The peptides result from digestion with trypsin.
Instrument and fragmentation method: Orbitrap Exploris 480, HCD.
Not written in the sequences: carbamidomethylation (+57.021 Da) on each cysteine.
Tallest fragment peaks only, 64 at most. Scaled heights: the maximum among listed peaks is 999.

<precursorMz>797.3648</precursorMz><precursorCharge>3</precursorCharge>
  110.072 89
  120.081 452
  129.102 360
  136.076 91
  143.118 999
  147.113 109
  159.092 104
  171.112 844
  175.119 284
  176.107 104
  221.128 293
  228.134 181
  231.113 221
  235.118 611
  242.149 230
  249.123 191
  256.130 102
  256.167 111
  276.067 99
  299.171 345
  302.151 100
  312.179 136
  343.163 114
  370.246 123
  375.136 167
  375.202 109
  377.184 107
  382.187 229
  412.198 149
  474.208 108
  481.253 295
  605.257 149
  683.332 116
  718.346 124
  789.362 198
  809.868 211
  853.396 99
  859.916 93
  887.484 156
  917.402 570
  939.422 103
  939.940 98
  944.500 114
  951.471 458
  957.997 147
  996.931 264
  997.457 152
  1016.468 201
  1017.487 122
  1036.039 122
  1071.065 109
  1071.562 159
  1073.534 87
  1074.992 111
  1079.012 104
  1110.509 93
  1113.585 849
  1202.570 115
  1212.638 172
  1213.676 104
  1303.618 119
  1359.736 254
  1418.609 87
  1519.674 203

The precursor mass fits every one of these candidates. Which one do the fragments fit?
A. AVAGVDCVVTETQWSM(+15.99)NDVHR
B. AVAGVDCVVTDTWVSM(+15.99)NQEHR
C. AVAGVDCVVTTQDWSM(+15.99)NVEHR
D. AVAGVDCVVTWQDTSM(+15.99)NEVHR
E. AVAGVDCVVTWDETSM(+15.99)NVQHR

Answer B: AVAGVDCVVTDTWVSM(+15.99)NQEHR. Matched b and y ions per candidate: 13 for A, 15 for B, 13 for C, 12 for D and 12 for E.

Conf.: confident
Ions assigned: 110.072 -> H immonium, 143.118 -> a2, 159.092 -> W immonium, 171.112 -> b2, 175.119 -> y1, 228.134 -> VAG internal, 242.149 -> b3, 299.171 -> b4, 312.179 -> y2, 343.163 -> AGVD internal, 375.136 -> VDC internal, 683.332 -> y5, 809.868 -> y13^2, 853.396 -> y7-64, 917.402 -> y7, 939.422 -> y15^2, 996.931 -> y16^2, 1016.468 -> y8, 1074.992 -> y18^2, 1110.509 -> y19^2, 1418.609 -> y11, 1519.674 -> y12